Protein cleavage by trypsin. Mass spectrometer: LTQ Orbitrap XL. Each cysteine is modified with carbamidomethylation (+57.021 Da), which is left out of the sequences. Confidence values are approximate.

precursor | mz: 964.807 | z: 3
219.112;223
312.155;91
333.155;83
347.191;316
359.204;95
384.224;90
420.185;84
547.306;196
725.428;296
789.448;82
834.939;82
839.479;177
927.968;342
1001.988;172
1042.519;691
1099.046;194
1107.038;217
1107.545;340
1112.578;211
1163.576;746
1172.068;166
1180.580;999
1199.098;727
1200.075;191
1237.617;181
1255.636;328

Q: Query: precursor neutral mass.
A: It is 2891.399 Da, since (m/z − 1.00728) × 3 gives that value.

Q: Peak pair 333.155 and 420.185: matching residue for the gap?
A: The residue mass of serine (S) is 87.032, which matches the gap of 87.030.

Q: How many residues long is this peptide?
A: 25 residues long.

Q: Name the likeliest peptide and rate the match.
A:
1. FANSLFETQWNQNSISHVEITVAEK 99%

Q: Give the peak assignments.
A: 219.112 b2, 333.155 b3, 347.191 y3, 420.185 b4, 547.306 y5, 834.939 y15²⁺, 927.968 y16²⁺, 1042.519 y18²⁺, 1107.038 y19²⁺, 1107.545 y19²⁺ iso1, 1112.578 y10, 1172.068 y20-NH3²⁺, 1180.580 y20²⁺

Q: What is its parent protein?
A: Glucose-6-phosphate 1-dehydrogenase (zwfA, Q88P31), residues 190 to 214.

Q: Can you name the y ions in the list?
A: y3, y5, y10, y15, y16, y18, y19 and y20.

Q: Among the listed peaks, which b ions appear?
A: b2, b3 and b4.

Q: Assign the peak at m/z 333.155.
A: The annotation at m/z 333.155 is b3, which stands for the first 3 residues (FAN), charge 1+.